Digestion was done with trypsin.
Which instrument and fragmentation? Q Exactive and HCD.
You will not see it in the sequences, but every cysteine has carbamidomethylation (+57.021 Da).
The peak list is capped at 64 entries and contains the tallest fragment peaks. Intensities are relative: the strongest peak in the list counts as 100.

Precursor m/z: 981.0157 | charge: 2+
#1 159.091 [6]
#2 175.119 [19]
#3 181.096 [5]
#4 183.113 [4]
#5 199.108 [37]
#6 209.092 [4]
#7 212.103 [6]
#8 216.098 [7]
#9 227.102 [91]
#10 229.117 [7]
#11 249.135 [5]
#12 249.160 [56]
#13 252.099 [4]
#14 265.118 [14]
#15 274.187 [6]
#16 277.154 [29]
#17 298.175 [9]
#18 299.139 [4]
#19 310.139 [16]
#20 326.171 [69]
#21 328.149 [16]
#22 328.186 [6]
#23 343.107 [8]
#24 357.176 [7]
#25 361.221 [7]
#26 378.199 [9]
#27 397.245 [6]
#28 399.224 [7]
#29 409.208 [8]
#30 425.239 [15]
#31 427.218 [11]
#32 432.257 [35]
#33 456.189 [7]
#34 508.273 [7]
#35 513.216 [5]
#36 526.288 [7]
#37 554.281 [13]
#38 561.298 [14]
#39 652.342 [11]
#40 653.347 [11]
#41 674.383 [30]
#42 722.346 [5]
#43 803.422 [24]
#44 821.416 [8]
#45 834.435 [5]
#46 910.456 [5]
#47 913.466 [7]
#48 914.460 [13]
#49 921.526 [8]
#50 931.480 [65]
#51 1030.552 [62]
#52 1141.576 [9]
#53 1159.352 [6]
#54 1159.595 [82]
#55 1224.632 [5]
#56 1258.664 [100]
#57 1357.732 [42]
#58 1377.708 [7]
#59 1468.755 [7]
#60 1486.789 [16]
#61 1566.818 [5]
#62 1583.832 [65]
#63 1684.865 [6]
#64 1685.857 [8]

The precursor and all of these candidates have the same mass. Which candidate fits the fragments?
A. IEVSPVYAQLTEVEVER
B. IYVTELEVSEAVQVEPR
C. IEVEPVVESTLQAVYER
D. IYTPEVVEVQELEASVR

D, IYTPEVVEVQELEASVR.

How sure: 99%
Peak annotations: 1258.664 [y11]; 227.102 [int PE]; 1159.595 [y10]; 326.171 [int PEV]; 1583.832 [y14]; 931.480 [b8]; 1030.552 [b9]; 249.160 [a2]; 1357.732 [y12]; 199.108 [int TP]; 432.257 [y4]; 674.383 [y6]; 277.154 [b2]; 803.422 [y7]; 175.119 [y1]; 328.149 [int TPE]; 1486.789 [y13]; 310.139 [int TPE-H2O]; 425.239 [int PEVV]; 265.118 [int YT]; 561.298 [y5]; 914.460 [y8-NH3]; 554.281 [int PEVVE]; 653.347 [int PEVVEV]; 427.218 [int TPEV]; 378.199 [b3]; 1141.576 [b10-NH3]; 1685.857 [y15 isotope]; 229.117 [int EV]; 357.176 [int EVQ]; 913.466 [b8-H2O]; 1468.755 [y13-H2O]; 361.221 [y3]; 328.186 [int EVV]; 1684.865 [y15]; 274.187 [y2]; 834.435 [y15-NH3++]; 1566.818 [y14-NH3]; 181.096 [int TP-H2O]; 209.092 [int PE-H2O]